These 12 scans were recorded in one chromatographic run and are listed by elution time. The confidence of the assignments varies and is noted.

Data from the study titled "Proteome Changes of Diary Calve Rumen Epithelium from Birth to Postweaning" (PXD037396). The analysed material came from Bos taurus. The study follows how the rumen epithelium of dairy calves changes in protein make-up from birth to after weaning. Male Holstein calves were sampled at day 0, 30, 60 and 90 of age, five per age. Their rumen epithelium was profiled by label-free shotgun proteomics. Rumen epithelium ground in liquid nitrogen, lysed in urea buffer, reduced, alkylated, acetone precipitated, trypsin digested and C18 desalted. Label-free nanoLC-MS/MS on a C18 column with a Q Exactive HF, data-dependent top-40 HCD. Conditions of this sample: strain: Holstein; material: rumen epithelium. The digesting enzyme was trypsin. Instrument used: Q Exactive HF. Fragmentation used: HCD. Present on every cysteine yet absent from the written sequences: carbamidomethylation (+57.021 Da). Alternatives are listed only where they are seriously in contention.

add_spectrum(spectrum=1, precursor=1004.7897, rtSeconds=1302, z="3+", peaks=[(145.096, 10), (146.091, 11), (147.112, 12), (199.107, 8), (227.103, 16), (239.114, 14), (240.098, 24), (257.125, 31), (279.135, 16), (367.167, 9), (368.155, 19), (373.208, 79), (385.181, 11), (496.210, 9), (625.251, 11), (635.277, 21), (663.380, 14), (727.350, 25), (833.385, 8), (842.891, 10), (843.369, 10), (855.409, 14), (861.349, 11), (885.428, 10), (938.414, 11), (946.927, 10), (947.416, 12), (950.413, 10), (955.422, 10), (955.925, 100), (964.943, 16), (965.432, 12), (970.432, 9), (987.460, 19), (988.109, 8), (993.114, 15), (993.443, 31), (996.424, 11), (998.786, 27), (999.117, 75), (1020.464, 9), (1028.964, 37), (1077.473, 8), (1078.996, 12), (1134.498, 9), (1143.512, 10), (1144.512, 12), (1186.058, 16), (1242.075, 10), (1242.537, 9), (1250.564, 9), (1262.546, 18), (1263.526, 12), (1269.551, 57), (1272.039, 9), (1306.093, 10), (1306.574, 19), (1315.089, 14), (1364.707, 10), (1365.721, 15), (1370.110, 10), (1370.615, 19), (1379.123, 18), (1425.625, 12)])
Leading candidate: QQQQESQVPEVHVEQQQQESQVPEK with a calcium ion in place of two protons (+37.947 Da) (unlocalised)
ID confidence: low
Labelled peaks: y1 at 147.112; y3 at 373.208; y17++ at 1028.964; y20++ at 1186.058; y21++ at 1250.564; b2 at 257.125; b3 at 385.181; y17-NH3++ at 1020.464; y21-NH3++ at 1242.075; y22-NH3++ at 1306.093; y23-NH3++ at 1370.110; b2-H2O at 239.114; b2-NH3 at 240.098; b3-H2O at 367.167; b3-NH3 at 368.155; b4-NH3 at 496.210; b5-NH3 at 625.251; b8-H2O at 938.414; b21-NH3++ at 1262.546; precursor-H2O+++ at 998.786; precursor-NH3+++ at 999.117; y23-NH3++ M+1 at 1370.615

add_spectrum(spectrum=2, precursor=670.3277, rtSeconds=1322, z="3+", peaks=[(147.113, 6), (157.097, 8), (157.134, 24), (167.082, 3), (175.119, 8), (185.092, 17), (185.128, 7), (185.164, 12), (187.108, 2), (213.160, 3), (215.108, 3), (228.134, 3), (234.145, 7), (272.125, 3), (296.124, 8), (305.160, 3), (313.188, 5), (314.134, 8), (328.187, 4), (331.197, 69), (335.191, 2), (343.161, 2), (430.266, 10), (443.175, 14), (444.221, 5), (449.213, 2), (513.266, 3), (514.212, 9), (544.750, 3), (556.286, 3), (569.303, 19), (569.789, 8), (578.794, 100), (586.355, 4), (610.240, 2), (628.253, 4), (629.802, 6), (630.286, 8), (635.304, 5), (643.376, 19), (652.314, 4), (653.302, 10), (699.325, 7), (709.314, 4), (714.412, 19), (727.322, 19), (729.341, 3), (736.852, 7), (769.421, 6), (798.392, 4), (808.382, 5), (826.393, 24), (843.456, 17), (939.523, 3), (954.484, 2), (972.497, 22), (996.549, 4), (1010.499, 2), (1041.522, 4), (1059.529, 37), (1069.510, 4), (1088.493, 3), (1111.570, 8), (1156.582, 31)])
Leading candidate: no confident match

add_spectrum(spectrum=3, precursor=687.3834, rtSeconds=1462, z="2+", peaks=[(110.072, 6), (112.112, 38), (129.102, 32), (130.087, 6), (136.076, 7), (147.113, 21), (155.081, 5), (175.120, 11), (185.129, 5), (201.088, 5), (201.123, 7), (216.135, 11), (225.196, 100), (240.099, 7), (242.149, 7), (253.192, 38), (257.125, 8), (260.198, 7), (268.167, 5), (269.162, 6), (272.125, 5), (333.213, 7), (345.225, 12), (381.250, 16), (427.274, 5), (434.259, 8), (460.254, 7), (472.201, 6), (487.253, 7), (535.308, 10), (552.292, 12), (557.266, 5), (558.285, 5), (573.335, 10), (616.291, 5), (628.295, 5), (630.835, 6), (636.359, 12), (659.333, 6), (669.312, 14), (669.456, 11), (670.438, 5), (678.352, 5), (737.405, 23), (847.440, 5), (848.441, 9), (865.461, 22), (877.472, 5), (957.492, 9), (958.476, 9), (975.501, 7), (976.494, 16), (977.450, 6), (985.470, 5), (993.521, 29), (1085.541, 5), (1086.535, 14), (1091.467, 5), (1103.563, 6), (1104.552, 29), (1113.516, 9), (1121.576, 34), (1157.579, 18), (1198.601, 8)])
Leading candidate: (+26.02)-LLQQQTTTTSVK
ID confidence: moderate
Labelled peaks: y1 at 147.113; y3 at 333.213; y4 at 434.259; y5 at 535.308; y6 at 636.359; y7 at 737.405; y8 at 865.461; y9 at 993.521; y10 at 1121.576; b2 at 253.192; b3 at 381.250; y1-H2O at 129.102; y1-NH3 at 130.087; y8-NH3 at 848.441; y9-H2O at 975.501; y9-NH3 at 976.494; y10-H2O at 1103.563; y10-NH3 at 1104.552; y10-H2O++ at 552.292; a1 at 112.112; a2 at 225.196; internal-LQ at 242.149; internal-QQ at 257.125

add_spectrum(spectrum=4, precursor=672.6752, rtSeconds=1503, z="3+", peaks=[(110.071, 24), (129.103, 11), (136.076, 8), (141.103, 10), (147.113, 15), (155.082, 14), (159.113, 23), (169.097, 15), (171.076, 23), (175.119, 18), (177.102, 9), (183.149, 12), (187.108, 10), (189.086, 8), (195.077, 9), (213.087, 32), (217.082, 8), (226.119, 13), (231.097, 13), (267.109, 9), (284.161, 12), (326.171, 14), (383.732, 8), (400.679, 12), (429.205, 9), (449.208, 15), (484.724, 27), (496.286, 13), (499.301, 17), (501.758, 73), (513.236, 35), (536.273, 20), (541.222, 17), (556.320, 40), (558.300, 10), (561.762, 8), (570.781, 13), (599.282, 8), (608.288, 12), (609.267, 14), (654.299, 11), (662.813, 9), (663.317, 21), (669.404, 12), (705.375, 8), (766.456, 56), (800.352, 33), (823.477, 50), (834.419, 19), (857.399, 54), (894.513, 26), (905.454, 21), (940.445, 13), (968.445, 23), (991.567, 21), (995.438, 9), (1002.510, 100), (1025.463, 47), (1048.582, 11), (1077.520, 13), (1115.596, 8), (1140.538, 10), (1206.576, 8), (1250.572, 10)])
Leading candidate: unidentified

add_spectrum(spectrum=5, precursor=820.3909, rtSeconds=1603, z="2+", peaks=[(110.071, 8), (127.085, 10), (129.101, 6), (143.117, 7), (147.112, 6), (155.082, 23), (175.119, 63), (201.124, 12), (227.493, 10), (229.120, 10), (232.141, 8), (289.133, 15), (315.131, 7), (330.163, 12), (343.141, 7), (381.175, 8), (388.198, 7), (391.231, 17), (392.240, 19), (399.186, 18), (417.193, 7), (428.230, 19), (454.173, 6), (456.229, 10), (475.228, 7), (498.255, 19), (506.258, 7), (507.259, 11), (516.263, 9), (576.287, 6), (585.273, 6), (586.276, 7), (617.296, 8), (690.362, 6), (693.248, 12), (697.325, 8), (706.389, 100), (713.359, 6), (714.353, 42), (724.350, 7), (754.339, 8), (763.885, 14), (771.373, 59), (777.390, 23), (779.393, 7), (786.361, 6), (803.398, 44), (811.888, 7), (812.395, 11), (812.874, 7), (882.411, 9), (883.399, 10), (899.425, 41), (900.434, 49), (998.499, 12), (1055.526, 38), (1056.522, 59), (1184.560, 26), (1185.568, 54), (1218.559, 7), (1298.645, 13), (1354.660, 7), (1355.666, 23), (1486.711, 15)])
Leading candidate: GPMGLEGVQGPP(+15.99)GSQGR
ID confidence: moderate
Labelled peaks: y1 at 175.119; y2 at 232.141; y6 at 617.296; y7 at 714.353; y8 at 771.373; y9 at 899.425; y10 at 998.499; y11 at 1055.526; y12 at 1184.560; y14 at 1354.660; b2 at 155.082; b4 at 343.141; b5 at 456.229; b6 at 585.273; y7-NH3 at 697.325; y8-NH3 at 754.339; y9-NH3 at 882.411; a2 at 127.085; a5 at 428.230; precursor-NH3++ at 811.888; precursor-NH3++ M+1 at 812.395

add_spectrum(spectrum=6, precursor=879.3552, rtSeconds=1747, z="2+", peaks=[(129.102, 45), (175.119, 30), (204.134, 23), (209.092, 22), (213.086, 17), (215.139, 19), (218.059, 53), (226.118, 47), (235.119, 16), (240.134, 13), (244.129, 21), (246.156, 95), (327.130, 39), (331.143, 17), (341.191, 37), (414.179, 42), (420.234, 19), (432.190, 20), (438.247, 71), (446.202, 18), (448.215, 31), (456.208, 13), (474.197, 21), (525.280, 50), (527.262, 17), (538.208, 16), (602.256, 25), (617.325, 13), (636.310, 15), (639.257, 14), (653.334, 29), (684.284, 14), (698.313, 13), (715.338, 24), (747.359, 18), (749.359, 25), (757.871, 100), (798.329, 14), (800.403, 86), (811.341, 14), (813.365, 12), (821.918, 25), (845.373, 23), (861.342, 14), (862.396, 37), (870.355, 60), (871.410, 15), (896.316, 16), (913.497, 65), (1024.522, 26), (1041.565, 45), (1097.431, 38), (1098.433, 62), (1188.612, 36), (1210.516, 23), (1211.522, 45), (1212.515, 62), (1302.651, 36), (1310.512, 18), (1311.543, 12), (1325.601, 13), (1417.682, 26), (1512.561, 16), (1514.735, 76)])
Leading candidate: unassigned

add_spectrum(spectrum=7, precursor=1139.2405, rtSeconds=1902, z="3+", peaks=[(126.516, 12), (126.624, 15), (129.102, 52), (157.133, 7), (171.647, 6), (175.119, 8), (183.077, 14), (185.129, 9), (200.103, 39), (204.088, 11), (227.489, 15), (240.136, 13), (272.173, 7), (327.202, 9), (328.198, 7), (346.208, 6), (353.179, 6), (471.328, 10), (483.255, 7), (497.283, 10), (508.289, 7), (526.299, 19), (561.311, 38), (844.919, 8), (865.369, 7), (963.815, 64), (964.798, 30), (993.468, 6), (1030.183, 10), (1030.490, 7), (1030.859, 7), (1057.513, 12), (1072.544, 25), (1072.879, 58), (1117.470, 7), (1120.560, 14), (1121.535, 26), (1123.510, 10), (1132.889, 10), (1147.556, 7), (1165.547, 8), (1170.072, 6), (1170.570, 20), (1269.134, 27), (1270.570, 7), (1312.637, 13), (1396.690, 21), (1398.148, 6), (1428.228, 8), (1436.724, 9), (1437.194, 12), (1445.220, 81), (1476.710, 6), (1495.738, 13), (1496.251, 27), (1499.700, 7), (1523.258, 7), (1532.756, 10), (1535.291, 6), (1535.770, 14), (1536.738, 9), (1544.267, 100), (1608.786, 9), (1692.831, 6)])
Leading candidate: AQKPTPPASPTPQPAQERPPSSPVYEDAAPFR selected as M+1
ID confidence: high
Monoisotopic mass: 3413.7004 Da | Bonds covered: 14 of 31 | Protein match: Src substrate cortactin (CTTN, Q1RMR3)
Labelled peaks: y1 at 175.119; y5 at 561.311; y14 at 1532.756; y15++ at 844.919; y19++ at 1057.513; y20++ at 1121.535; y21++ at 1170.072; y23++ at 1269.134; y24++ at 1312.637; y26++ at 1396.690; y27++ at 1445.220; y28++ at 1495.738; y29++ at 1544.267; y30+++ at 1072.544; b2 at 200.103; b3 at 328.198; b5 at 526.299; y10-NH3 at 1147.556; y27-NH3++ at 1436.724; y29-NH3++ at 1535.770; b2-NH3 at 183.077; b5-H2O at 508.289; precursor-H2O+++ at 1132.889; internal-AAP at 240.136; internal-KPT at 327.202; y30+++ M+1 at 1072.879; y21++ M+1 at 1170.570; y28++ M+1 at 1496.251

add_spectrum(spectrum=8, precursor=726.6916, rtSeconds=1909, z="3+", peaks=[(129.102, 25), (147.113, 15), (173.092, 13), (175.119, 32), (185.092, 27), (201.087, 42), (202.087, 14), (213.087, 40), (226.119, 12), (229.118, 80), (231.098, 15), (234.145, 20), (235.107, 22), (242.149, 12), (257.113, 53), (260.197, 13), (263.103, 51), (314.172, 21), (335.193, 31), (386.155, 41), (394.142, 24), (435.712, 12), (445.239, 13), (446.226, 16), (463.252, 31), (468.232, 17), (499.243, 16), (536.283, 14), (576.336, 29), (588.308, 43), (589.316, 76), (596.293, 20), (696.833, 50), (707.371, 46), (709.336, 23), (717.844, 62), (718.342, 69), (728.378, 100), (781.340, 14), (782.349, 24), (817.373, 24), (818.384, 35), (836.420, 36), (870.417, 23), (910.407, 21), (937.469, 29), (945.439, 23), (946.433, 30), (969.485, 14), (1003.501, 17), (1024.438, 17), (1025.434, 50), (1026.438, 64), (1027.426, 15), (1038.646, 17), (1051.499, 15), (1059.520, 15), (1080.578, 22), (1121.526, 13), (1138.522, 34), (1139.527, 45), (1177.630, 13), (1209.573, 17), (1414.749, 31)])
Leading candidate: (+26.02)-TEELNKEVASNTEMIQTSK
ID confidence: high
Monoisotopic mass: 2177.0522 Da | Bonds covered: 15 of 18 | Protein match: KRT15 protein (KRT15, Q17QL7)
Labelled peaks: y1 at 147.113; y2 at 234.145; y3 at 335.193; y4 at 463.252; y5 at 576.336; y6 at 707.371; y7 at 836.420; y8 at 937.469; y9 at 1051.499; y10 at 1138.522; y11 at 1209.573; b2 at 257.113; b3 at 386.155; b4 at 499.243; b7 at 870.417; b7++ at 435.712; b8 at 969.485; y1-H2O at 129.102; y4-H2O at 445.239; y4-NH3 at 446.226; y10-NH3 at 1121.526; y11-H2O++ at 596.293; a2 at 229.118; y10 M+1 at 1139.527

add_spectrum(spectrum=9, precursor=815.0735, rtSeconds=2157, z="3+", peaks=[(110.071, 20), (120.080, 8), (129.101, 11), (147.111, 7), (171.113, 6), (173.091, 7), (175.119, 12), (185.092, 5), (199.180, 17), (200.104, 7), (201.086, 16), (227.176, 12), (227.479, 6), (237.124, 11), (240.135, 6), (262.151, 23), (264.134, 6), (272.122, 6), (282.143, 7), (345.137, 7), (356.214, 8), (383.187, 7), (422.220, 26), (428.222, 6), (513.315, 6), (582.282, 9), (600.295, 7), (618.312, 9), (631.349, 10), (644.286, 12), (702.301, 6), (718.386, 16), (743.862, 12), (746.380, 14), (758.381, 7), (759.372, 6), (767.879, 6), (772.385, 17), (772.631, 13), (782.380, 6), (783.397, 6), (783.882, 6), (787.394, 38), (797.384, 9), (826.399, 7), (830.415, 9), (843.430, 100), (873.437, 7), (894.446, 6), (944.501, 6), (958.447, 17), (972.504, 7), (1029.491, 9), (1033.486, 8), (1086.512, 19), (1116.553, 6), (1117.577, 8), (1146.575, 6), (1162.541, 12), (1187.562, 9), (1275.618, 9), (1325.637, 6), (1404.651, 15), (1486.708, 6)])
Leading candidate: AEAQSLRSLPTTTGADPGAQLDSR selected as M+1
ID confidence: moderate
Not ruled out: AEAQ(+0.98)SLRSLPTTTGADPGAQLDSR, very low
Protein match: Periplakin (PPL, F1N2K8)
Labelled peaks, assuming the first: y1 at 175.119; y2 at 262.151; y5 at 618.312; y7 at 746.380; y9 at 958.447; y10 at 1029.491; y11 at 1086.512; y12 at 1187.562; y15 at 1486.708; y15++ at 743.862; b2 at 201.086; b3 at 272.122; b6 at 600.295; b8 at 843.430; b8++ at 422.220; y4-NH3++ at 237.124; b6-H2O at 582.282; b8-NH3 at 826.399; a2 at 173.091; internal-AQ at 200.104; internal-TGAD at 345.137

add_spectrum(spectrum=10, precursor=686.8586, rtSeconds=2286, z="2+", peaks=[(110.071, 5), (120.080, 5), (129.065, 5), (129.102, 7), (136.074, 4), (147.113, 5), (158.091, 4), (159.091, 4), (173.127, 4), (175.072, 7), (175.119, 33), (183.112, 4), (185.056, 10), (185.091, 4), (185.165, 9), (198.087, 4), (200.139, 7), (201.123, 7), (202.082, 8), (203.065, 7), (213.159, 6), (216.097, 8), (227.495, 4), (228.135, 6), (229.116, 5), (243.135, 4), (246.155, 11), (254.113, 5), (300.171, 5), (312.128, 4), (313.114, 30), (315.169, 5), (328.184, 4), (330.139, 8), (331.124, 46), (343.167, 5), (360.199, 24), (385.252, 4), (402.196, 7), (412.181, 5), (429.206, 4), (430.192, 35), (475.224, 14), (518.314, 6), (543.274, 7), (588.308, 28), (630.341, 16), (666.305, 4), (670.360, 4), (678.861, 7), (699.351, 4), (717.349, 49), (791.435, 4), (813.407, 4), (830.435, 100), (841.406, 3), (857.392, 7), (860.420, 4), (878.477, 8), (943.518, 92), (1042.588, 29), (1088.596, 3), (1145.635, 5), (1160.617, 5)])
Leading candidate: N(+0.98)SQVILEIDNAR
ID confidence: very high
Monoisotopic mass: 1371.6994 Da | Bonds covered: 10 of 11 | Protein match: KRT15 protein (KRT15, Q17QL7)
Labelled peaks: y1 at 175.119; y2 at 246.155; y3 at 360.199; y4 at 475.224; y5 at 588.308; y6 at 717.349; y7 at 830.435; y8 at 943.518; y9 at 1042.588; b2 at 203.065; b3 at 331.124; b4 at 430.192; b5 at 543.274; y1-NH3 at 158.091; y7-NH3 at 813.407; b2-H2O at 185.056; b3-H2O at 313.114; b4-H2O at 412.181; a2 at 175.072; a4 at 402.196; internal-VI-CO at 185.165; internal-SQ-H2O at 198.087; internal-QV-CO at 200.139; internal-ID-CO at 201.123; internal-VI at 213.159; internal-SQ at 216.097; internal-QV at 228.135; internal-ID at 229.116; internal-LE at 243.135

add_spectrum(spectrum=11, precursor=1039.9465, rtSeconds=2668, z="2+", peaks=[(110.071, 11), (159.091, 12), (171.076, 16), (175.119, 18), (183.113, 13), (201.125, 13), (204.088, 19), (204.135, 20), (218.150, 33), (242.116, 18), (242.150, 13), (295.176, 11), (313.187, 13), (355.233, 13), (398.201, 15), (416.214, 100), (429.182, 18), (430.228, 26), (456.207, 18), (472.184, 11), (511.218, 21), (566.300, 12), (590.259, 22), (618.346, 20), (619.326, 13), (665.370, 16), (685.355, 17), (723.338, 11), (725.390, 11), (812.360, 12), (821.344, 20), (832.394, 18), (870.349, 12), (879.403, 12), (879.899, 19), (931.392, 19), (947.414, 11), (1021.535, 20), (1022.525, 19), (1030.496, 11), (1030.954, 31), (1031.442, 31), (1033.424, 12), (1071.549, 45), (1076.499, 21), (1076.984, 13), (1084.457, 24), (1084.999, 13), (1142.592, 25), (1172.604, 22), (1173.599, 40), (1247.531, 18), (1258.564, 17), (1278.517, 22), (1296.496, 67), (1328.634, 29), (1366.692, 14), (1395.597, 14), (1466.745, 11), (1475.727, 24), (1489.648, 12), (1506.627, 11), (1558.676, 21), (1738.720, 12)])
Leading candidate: GPSVDVEVPDVDLECPDAK plus a calcium ion in place of two protons (+37.947 Da), site not determined
ID confidence: high
Protein match: AHNAK nucleoprotein (AHNAK, A0A3Q1NE82)
Labelled peaks: y2 at 218.150; y4 at 430.228; y5 at 590.259; y7 at 832.394; y8 at 947.414; y11 at 1296.496; y12 at 1395.597; y14++ at 812.360; y15 at 1738.720; b3 at 242.116; b5 at 456.207; b10 at 1033.424; b12 at 1247.531; b14 at 1489.648; y2-NH3 at 201.125; y11-H2O at 1278.517; y13-H2O at 1506.627; precursor-H2O++ at 1030.954; precursor-NH3++ at 1031.442

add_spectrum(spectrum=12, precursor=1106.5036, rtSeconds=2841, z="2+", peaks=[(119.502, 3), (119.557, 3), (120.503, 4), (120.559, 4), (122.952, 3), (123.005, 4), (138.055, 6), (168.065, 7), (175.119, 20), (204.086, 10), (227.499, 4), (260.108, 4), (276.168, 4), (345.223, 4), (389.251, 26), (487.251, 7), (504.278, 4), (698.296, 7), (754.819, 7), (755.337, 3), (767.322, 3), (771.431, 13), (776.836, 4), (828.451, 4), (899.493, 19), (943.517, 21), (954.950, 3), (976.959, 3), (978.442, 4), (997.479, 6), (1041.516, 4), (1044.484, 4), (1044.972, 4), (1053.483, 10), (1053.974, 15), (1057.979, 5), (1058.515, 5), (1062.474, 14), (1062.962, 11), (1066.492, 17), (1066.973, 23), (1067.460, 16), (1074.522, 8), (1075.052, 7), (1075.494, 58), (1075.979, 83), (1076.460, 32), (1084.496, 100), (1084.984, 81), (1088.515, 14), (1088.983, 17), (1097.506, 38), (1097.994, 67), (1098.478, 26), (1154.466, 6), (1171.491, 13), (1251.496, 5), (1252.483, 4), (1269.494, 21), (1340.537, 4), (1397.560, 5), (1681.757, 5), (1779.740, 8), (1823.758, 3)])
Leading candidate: QMVGQVNVEMDATPGIDLTR, carrying a calcium ion in place of two protons (+37.947 Da) at an undetermined site
ID confidence: low
Labelled peaks: y1 at 175.119; y2 at 276.168; y3 at 389.251; y4 at 504.278; y7 at 771.431; y9 at 943.517; y18++ at 976.959; b2 at 260.108; b10 at 1154.466; b11 at 1269.494; b12 at 1340.537; b17 at 1823.758; y4-NH3 at 487.251; y10-NH3 at 1041.516; y14-NH3++ at 776.836; b11-H2O at 1251.496; b11-NH3 at 1252.483; precursor-H2O++ at 1097.506; precursor-NH3++ at 1097.994